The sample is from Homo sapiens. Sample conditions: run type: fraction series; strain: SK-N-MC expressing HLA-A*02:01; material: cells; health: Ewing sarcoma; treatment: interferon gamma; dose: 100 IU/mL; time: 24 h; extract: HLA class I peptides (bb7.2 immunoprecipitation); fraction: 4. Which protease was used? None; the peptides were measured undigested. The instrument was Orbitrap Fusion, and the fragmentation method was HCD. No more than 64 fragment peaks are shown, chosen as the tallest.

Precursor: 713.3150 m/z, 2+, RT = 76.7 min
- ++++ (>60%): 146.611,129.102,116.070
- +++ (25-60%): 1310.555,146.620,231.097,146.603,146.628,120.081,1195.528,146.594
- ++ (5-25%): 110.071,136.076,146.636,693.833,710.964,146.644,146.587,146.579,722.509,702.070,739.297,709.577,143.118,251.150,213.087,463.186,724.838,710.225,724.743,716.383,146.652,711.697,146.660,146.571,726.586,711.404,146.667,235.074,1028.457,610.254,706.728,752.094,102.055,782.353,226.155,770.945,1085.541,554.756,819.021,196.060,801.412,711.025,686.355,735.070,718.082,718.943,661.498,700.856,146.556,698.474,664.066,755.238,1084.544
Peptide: SM(ox)LDFENQTLDP (prob. 99%)
PTMs: oxidation on M2 | Explained intensity: 26% | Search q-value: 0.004 | Neutral mass: 1424.615 Da | Stretches of unproven order: S1-M2, L3-D4, N7-L10
Fragment ions:
ion	m/z
imm. E	102.055
y(1)	116.070
imm. F	120.081
y(2)-H2O	213.087
y(2)	231.097
b(2)	235.074
b(4)	463.186
b(5)	610.254
b(6)	739.297
b(10)	1195.528
b(11)	1310.555